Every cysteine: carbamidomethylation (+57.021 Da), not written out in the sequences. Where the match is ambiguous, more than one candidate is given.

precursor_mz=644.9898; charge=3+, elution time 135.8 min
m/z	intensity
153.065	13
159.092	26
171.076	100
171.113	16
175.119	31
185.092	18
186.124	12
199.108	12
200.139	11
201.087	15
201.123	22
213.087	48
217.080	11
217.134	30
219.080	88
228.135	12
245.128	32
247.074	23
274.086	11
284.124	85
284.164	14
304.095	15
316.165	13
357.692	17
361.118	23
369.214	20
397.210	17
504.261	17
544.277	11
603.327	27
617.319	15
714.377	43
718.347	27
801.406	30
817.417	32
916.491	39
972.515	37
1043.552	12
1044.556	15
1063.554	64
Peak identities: 504.261 is y4; 603.327 is y5 +V; 718.347 is y6 +D; 817.417 is y7 +V; 916.491 is y8 +V; 1063.554 is y9 +F; 247.074 is b2 +DM; 304.095 is b3 +G; 361.118 is b4 +G; 219.080 is a2; 228.135 is internal-GGI; 284.124 is internal-PDA; 397.210 is internal-IPDA; 544.277 is internal-PDAIF
Best hit: DMGGIPDAIFVVDVGYHK
Posterior probability: 99%
Calculated mass: 1931.9451 Da | Error: +1.3 ppm | Intensity explained: 44% | Protein: Small ribosomal subunit protein uS2 (rpsB, Q1LNF8) | Position in protein: 152-169 | Taxon: Cupriavidus metallidurans | Precursor neutral mass: 1931.948 Da

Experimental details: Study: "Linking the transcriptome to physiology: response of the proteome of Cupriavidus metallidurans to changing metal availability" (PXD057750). In terms of species, the sample is from Cupriavidus metallidurans CH34. Conditions of this sample: medium: Tris-buffered mineral salt medium with sodium gluconate. For digestion, trypsin was used. Acquisition: HCD on Orbitrap Exploris 480.